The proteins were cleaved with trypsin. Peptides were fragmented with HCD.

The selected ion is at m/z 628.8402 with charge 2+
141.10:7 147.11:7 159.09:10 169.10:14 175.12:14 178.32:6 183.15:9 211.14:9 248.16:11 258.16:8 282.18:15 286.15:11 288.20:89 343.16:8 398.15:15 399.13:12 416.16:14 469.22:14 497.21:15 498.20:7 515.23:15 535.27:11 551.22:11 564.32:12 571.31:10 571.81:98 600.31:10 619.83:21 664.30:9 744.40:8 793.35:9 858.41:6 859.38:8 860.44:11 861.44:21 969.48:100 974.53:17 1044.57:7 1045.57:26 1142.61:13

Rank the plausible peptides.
{"ERLNPPFDLR": "probable, 95%"}

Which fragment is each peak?
175.12 -> y1, 288.20 -> y2, 744.40 -> y6, 564.32 -> y9++, 286.15 -> b2, 969.48 -> b8, 619.83 -> precursor-H2O++

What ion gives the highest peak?
mz=969.48; ion=b8; description=the first 8 residues (ERLNPPFD), charge 1+

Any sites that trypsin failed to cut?
The count is 1, after R2.

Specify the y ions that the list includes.
y1, y2, y6 and y9.